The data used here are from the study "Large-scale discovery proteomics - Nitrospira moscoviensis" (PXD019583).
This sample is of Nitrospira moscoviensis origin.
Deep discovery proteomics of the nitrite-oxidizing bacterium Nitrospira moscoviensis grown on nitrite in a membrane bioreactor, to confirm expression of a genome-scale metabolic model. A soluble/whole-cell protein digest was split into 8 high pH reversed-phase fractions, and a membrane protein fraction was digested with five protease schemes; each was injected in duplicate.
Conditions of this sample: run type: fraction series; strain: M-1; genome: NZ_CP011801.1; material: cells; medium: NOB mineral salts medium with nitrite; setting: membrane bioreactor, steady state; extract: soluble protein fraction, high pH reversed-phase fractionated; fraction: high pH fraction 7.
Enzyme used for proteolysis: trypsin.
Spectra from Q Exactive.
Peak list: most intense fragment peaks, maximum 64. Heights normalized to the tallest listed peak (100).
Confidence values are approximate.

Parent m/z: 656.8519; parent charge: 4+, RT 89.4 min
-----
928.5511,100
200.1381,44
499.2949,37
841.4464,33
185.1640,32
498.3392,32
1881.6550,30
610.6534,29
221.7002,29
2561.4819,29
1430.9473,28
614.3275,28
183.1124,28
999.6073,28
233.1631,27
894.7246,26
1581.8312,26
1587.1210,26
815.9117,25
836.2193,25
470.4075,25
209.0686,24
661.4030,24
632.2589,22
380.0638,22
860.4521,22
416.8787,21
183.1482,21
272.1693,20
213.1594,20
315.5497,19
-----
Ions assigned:
- 498.3392: y4
- 661.4030: y5
- 928.5511: y8
- 999.6073: y9
Best candidate: DKYKFELGGGC[+57.0215]TGVIAPGLYPLLR (60%); else anything else (40%)